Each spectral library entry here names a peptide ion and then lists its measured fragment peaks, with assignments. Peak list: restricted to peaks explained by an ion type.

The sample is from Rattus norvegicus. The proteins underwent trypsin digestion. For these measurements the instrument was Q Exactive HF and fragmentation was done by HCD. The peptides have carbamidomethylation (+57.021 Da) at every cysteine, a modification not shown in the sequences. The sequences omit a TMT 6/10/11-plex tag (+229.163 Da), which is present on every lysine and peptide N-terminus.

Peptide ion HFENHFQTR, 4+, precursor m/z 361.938
102.055|3 (immonium E)
110.072|70 (immonium H)
112.087|6 (immonium R-NH3)
120.081|100 (immonium F)
158.093|11 (y1-NH3)
175.119|23 (y1)
184.119|9 (b1 2+)
230.171|21 (whole tag)
276.167|14 (y2)
339.236|7 (a1)
344.678|4 (y5 2+)
367.229|23 (b1)
379.195|5 (b4 2+)
387.199|9 (y3-NH3)
404.225|23 (y3)
457.218|4 (y7-H2O 2+)
514.300|4 (b2)
551.295|17 (y4)
643.342|5 (b3)
757.384|14 (b4)
Reliability: very high, 99%

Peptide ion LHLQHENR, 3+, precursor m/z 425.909
101.072|29 (immonium Q)
102.055|13 (immonium E)
110.072|99 (immonium H)
112.087|9 (immonium R-NH3)
175.119|49 (y1)
230.170|24 (whole tag)
240.660|20 (b2 2+)
249.099|10 (int HE-H2O)
251.151|10 (int HL)
267.109|9 (int HE)
278.135|22 (y4 2+)
289.162|27 (y2)
315.260|13 (a1)
333.159|12 (y5-H2O 2+)
333.655|12 (y5-NH3 2+)
343.255|46 (b1)
361.232|10 (b4 2+)
418.206|28 (y3)
420.235|9 (p-NH3 3+)
452.320|17 (a2)
480.315|100 (b2)
555.264|71 (y4)
593.399|31 (b3)
666.298|19 (y5-NH3)
683.321|24 (y5)
721.455|16 (b4)
Reliability: very high, 99%

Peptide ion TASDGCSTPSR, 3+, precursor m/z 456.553
112.087|22 (immonium R-NH3)
133.043|38 (immonium C(cam))
158.092|23 (y1-NH3)
175.119|100 (y1)
230.170|82 (whole tag)
331.218|25 (b1)
359.204|60 (y3)
402.256|38 (b2)
489.286|31 (b3)
547.283|56 (y5)
604.314|39 (b4)
661.342|43 (b5)
Reliability: very high, 99%

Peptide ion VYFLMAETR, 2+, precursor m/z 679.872
120.081|66 (immonium F)
136.076|70 (immonium Y)
158.092|11 (y1-NH3)
175.119|38 (y1)
230.171|100 (whole tag)
276.167|45 (y2)
301.244|22 (a1)
329.240|32 (b1)
492.301|11 (b2)
752.453|16 (b4)
1030.509|18 (y8)
Reliability: very high, 99%

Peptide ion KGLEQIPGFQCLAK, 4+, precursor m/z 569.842
101.072|15 (immonium Q)
102.055|19 (immonium E)
120.081|73 (immonium F)
133.043|18 (immonium C(cam))
155.082|13 (int PG)
230.171|22 (whole tag)
376.276|67 (y1)
430.210|15 (int PGFQ)
443.795|9 (b4 2+)
447.314|100 (y2)
507.822|57 (b5 2+)
560.398|36 (y3)
564.364|83 (b6 2+)
641.402|52 (b8 2+)
714.935|19 (b9 2+)
720.428|32 (y4)
778.965|14 (b10 2+)
1127.724|13 (b6)
Reliability: very high, 99%